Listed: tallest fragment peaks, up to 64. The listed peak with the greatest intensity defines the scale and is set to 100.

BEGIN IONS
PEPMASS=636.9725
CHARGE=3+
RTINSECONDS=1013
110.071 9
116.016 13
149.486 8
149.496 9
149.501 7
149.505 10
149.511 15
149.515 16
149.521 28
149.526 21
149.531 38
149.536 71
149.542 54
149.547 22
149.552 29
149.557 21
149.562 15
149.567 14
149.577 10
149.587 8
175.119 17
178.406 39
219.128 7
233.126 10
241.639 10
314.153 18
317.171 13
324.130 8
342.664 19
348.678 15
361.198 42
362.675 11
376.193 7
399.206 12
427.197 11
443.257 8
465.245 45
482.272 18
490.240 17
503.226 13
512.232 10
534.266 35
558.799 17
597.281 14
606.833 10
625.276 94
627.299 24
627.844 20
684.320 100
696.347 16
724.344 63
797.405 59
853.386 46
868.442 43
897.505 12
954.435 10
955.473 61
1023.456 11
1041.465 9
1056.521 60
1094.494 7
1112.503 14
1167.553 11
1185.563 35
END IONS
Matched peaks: 175.119 -> y(1), 361.198 -> y(2), 490.240 -> y(3), 627.299 -> y(4), 314.153 -> y(4)++, 684.320 -> y(5), 342.664 -> y(5)++, 797.405 -> y(6), 399.206 -> y(6)++, 868.442 -> y(7), 955.473 -> y(8), 1056.521 -> y(9), 1185.563 -> y(10), 465.245 -> b(1), 625.276 -> b(2), 724.344 -> b(3), 853.386 -> b(4), 954.435 -> b(5), 1041.465 -> b(6), 1112.503 -> b(7), 1167.553 -> y(10)-H2O, 1023.456 -> b(6)-H2O, 1094.494 -> b(7)-H2O, 597.281 -> a(2), 696.347 -> a(3), 324.130 -> int(GHE), 110.071 -> imm. H
Sequence: [TMTpro]-C[Carbamidomethyl]C[Carbamidomethyl]VETSALGHEWR
Estimated probability: 99%
Theoretical neutral mass: 1907.8943 Da
Matched intensity: 56%
Bonds covered: 12 of 12
Protein match: Pericentrin (PCNT, O95613)
Observed mass: 1907.896 Da

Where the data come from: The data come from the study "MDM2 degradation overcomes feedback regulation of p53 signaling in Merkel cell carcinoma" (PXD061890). The sample under study is from Homo sapiens. The sample was digested using trypsin. Spectra were recorded on Orbitrap Fusion Lumos using HCD fragmentation.